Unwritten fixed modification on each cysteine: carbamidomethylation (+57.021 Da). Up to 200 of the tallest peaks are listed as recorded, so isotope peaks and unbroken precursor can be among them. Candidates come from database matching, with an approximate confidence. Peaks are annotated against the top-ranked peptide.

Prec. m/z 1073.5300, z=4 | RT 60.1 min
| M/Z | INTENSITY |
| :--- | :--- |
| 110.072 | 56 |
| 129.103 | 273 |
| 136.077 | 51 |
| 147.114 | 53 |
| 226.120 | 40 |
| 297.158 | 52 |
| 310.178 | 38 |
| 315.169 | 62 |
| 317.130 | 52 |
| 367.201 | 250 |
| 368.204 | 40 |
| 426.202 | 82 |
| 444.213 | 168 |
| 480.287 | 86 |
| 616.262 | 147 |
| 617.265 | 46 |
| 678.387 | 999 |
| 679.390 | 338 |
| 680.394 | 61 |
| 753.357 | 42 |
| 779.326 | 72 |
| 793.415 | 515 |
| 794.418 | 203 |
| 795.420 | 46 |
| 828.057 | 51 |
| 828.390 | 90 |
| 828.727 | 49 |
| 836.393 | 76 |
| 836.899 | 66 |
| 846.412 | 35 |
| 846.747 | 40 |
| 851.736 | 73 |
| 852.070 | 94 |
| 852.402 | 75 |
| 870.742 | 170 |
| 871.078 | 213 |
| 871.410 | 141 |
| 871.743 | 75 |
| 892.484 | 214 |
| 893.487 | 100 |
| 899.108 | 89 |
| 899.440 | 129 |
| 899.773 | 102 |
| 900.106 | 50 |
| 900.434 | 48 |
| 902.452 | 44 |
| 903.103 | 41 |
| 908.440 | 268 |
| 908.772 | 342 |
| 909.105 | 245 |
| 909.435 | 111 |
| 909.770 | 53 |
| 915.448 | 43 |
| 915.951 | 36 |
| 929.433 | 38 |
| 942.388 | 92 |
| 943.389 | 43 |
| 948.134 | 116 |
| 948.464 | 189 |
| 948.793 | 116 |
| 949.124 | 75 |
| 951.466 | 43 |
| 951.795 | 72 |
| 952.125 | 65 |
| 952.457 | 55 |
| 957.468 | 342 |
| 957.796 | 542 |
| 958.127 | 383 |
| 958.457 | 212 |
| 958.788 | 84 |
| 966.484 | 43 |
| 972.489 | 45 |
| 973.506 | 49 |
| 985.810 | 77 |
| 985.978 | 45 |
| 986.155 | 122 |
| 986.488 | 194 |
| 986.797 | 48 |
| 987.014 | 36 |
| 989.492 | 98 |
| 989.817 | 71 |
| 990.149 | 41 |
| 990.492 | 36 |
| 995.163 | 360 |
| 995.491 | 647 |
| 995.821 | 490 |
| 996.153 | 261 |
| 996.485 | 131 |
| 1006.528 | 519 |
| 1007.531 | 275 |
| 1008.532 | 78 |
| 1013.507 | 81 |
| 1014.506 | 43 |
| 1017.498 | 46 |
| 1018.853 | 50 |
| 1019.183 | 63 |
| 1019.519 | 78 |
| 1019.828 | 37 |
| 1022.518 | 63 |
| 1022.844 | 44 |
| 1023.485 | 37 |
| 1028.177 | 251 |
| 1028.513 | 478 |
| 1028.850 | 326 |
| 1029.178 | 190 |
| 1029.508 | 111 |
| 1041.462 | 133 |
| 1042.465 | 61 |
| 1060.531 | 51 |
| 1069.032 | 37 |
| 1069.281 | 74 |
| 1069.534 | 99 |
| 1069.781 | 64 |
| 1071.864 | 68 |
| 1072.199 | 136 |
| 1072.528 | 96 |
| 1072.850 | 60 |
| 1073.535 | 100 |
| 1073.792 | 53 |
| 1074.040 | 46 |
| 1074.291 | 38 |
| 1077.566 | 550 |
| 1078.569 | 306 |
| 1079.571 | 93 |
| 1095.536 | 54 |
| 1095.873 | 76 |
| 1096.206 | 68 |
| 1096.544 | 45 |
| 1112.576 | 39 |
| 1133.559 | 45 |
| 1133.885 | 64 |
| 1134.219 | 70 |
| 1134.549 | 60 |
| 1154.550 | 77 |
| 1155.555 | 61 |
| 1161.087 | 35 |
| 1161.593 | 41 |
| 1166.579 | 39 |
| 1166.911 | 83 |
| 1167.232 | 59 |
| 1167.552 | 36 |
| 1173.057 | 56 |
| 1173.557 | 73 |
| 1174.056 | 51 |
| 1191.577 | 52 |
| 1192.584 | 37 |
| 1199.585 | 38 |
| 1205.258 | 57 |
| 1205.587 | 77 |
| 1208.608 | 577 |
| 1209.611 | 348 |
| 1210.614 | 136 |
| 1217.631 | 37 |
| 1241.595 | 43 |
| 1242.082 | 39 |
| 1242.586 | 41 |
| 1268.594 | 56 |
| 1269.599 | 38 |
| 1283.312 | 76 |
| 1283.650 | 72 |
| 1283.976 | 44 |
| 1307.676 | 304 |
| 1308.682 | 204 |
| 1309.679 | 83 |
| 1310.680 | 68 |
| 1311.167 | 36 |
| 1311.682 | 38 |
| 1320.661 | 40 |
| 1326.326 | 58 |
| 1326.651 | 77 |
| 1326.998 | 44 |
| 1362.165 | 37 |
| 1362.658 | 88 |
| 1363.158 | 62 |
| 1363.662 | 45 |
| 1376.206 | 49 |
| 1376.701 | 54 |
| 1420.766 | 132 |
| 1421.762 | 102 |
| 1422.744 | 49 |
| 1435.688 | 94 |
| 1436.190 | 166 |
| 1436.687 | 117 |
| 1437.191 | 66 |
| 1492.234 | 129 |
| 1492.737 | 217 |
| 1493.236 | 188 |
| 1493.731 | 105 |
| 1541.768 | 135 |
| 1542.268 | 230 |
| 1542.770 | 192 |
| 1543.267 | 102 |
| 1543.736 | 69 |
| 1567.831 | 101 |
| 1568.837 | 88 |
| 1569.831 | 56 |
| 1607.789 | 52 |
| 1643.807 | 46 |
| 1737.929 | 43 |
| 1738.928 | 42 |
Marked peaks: y1 +K = 147.114 | y2 +Y = 310.178 | y3 +G = 367.201 | y4 +I = 480.287 | y6 +PT = 678.387 | y7 +D = 793.415 | y8 +V = 892.484 | y9 +N = 1006.528 | y10 +A = 1077.566 | y11 +M = 1208.608 | y12 +V = 1307.676 | y13 +L = 1420.766 | y14 +F = 1567.831 | y16 +GL = 1737.929 | b3 +ADK = 315.169 | b4 +E = 444.213 | b6 +GD = 616.262 | b7 +Y = 779.326 | b8 +Y = 942.388 | b9 +V = 1041.462 | b10 +L = 1154.550 | b11 +N = 1268.594 | b15 2+ = 836.393 | b16 2+ +W = 929.433 | b17 2+ +I = 985.978 | b21 2+ = 1173.057 | b22 2+ +H = 1241.595 | b22 3+ = 828.057 | b23 3+ +A = 851.736 | b24 3+ +G = 870.742 | b25 2+ +L = 1362.165 | b25 3+ = 908.440 | b26 2+ +F = 1435.688 | b26 3+ = 957.468 | b27 2+ +L = 1492.234 | b27 3+ = 995.163 | b28 2+ +V = 1541.768 | b28 3+ = 1028.177 | b29 3+ +M = 1071.864 | b30 3+ +A = 1095.536 | b31 3+ +N = 1133.559 | b32 3+ +V = 1166.579 | y1-H2O = 129.103 | y9-NH3 = 989.492 | y10-NH3 = 1060.531 | y11-NH3 = 1191.577 | b3-H2O = 297.158 | b4-H2O = 426.202 | precursor-NH3 4+ = 1069.032 | internal-MAN = 317.130 | Imm-H = 110.072 | Imm-Y = 136.077 | y3 M+1 = 368.204 | b6 M+1 = 617.265 | y6 M+1 = 679.390 | y6 M+2 = 680.394 | y7 M+1 = 794.418 | y7 M+2 = 795.420 | b22 3+ M+1 = 828.390 | b22 3+ M+2 = 828.727 | b15 2+ M+1 = 836.899 | b23 3+ M+1 = 852.070 | b23 3+ M+2 = 852.402 | b24 3+ M+1 = 871.078 | b24 3+ M+2 = 871.410 | b24 3+ M+3 = 871.743 | y8 M+1 = 893.487 | b25 3+ M+1 = 908.772 | b25 3+ M+2 = 909.105 | b25 3+ M+3 = 909.435 | b8 M+1 = 943.389 | b26 3+ M+1 = 957.796 | b26 3+ M+2 = 958.127 | b26 3+ M+3 = 958.457 | b17 2+ M+1 = 986.488 | y9-NH3 M+1 = 990.492 | b27 3+ M+1 = 995.491 | b27 3+ M+2 = 995.821 | b27 3+ M+3 = 996.153 | y9 M+1 = 1007.531 | y9 M+2 = 1008.532 | b28 3+ M+1 = 1028.513 | b28 3+ M+2 = 1028.850 | b28 3+ M+3 = 1029.178 | b9 M+1 = 1042.465 | precursor-NH3 4+ M+1 = 1069.281 | precursor-NH3 4+ M+2 = 1069.534 | precursor-NH3 4+ M+3 = 1069.781 | b29 3+ M+1 = 1072.199 | b29 3+ M+2 = 1072.528 | y10 M+1 = 1078.569 | y10 M+2 = 1079.571 | b30 3+ M+1 = 1095.873 | b30 3+ M+2 = 1096.206 | b30 3+ M+3 = 1096.544 | b31 3+ M+1 = 1133.885 | b31 3+ M+2 = 1134.219 | b31 3+ M+3 = 1134.549 | b10 M+1 = 1155.555 | b32 3+ M+1 = 1166.911 | b21 2+ M+1 = 1173.557 | b21 2+ M+2 = 1174.056 | y11-NH3 M+1 = 1192.584 | y11 M+1 = 1209.611 | y11 M+2 = 1210.614 | b11 M+1 = 1269.599 | y12 M+1 = 1308.682 | y12 M+2 = 1309.679 | y12 M+3 = 1310.680 | b25 2+ M+1 = 1362.658 | b25 2+ M+2 = 1363.158 | b25 2+ M+3 = 1363.662 | y13 M+1 = 1421.762 | b26 2+ M+1 = 1436.190 | b26 2+ M+2 = 1436.687 | b26 2+ M+3 = 1437.191 | b27 2+ M+1 = 1492.737 | b27 2+ M+2 = 1493.236 | b27 2+ M+3 = 1493.731 | b28 2+ M+1 = 1542.268 | b28 2+ M+2 = 1542.770 | b28 2+ M+3 = 1543.267 | y14 M+1 = 1568.837 | y14 M+2 = 1569.831 | y16 M+1 = 1738.928
Hits:
1. ADKEGDYYVLNGSKMWISSAEHAGLFLVMANVDPTIGYK at M+1 (confidence 0.90)
Mods: none; Formula: C194H293N47O59S2; Calculated monoisotopic mass: 4289.0813 Da; Matched intensity: 81%; Protein's organism: Homo sapiens; Neutral mass: 4290.091 Da (M+1 peak); Residues whose order the peaks leave open: A1-K3, G5-D6, G12-M15, S18-E21, P34-T35

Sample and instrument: Organism(s): Homo sapiens. The digesting enzyme was trypsin. Dissociation method: HCD.